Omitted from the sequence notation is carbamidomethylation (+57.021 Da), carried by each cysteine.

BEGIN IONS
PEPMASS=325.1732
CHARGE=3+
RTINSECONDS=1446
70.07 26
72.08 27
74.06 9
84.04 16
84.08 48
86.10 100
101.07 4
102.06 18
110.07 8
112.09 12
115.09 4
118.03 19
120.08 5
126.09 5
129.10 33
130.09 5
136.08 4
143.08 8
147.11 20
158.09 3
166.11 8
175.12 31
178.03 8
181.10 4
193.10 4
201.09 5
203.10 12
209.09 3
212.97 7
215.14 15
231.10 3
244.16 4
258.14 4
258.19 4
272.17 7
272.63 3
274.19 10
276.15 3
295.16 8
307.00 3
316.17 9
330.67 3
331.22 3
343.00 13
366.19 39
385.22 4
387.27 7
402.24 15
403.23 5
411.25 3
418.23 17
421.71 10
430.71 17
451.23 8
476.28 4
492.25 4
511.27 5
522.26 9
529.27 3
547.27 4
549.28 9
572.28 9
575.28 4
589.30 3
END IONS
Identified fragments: 86.10 imm(L/I); 366.19 y6(2+); 175.12 y1; 102.06 imm(E); 430.71 y7(2+); 84.04 imm(E-H2O); 215.14 a2; 112.09 imm(R-NH3); 421.71 y7-H2O(2+); 572.28 y4-NH3; 295.16 y4(2+); 166.11 y2(2+); 330.67 y5(2+); 331.22 y2; 158.09 y1-NH3; 589.30 y4
Putative peptide: LEAAEERR
Confidence: secure
Other candidates: -
Molecular formula: C39H68N14O15 | Calculated monoisotopic mass: 972.4989 Da | Neutral mass: 972.498 Da | Order not fixed by the main ion series: none

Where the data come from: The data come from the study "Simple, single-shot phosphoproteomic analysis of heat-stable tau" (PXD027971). Organisms in this study: Macaca mulatta and Rattus norvegicus. Sample conditions: material: dorsolateral prefrontal cortex; time: 7 years of age; age group: young; extract: heat-stable fraction, total lysate (unenriched). Protease: trypsin. Acquired on Q Exactive.